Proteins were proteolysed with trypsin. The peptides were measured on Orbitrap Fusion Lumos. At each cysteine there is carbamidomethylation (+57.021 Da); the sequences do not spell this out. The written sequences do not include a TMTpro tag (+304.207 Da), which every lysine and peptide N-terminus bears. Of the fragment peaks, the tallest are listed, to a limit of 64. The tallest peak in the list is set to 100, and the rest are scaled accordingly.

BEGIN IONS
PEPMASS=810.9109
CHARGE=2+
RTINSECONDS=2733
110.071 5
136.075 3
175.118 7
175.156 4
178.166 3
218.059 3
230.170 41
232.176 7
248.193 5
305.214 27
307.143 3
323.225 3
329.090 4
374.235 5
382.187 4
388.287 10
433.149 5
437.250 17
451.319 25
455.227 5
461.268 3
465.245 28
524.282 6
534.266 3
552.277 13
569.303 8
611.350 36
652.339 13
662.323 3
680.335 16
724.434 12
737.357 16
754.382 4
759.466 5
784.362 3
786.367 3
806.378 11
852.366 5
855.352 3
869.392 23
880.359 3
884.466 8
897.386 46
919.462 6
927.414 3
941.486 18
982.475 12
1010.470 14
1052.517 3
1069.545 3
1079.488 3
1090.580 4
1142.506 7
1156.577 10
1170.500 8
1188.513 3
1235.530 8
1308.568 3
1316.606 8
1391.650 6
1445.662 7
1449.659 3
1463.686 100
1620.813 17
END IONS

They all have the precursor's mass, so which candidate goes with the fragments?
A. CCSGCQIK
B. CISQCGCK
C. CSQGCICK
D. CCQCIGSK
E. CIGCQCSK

Option C. Per candidate, the matched b and y ions number 4 for A, 6 for B, 14 for C, 4 for D and 4 for E.

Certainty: 99%
What each peak is:
m/z 218.059: internal-GC
m/z 305.214: intact tag
m/z 433.149: internal-SQGC
m/z 437.250: a1
m/z 451.319: y1
m/z 465.245: b1
m/z 524.282: a2
m/z 534.266: b2-H2O
m/z 552.277: b2
m/z 611.350: y2
m/z 652.339: a3
m/z 662.323: b3-H2O
m/z 680.335: b3
m/z 724.434: y3
m/z 737.357: b4
m/z 869.392: a5
m/z 880.359: b5-NH3
m/z 884.466: y4
m/z 897.386: b5
m/z 941.486: y5
m/z 982.475: a6
m/z 1010.470: b6
m/z 1052.517: y6-NH3
m/z 1069.545: y6
m/z 1142.506: a7
m/z 1156.577: y7
m/z 1170.500: b7
m/z 1620.813: parent